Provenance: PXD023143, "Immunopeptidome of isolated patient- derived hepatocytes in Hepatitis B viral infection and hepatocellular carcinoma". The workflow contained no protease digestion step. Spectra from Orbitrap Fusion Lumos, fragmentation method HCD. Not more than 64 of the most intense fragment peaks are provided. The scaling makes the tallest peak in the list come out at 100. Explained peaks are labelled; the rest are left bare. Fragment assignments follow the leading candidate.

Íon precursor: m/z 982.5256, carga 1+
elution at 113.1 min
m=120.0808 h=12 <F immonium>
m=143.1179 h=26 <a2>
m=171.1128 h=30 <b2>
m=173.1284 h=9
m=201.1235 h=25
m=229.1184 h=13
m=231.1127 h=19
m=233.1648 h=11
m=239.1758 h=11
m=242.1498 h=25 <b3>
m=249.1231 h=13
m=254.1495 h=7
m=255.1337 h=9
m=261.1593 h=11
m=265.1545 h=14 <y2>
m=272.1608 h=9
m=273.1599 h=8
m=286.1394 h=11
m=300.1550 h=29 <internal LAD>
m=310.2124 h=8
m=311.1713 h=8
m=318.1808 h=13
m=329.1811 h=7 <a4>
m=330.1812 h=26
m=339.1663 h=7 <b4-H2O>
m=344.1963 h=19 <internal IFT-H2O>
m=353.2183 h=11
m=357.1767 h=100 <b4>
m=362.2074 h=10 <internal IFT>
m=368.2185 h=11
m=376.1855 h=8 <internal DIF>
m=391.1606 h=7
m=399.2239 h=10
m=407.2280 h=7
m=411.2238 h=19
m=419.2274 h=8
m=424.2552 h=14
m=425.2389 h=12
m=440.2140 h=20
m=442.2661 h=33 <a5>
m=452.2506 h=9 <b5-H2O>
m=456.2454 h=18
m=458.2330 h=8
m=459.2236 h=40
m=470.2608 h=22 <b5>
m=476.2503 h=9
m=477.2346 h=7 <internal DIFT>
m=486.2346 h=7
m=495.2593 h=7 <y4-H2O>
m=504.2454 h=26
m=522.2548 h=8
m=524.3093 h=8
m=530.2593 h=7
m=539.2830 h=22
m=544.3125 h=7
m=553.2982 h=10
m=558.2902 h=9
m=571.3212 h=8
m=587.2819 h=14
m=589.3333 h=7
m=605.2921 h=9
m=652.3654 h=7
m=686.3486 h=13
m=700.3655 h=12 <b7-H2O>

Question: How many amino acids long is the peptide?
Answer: A total of 9 residues.

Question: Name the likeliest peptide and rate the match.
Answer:
1) GLADIFTVF	almost certain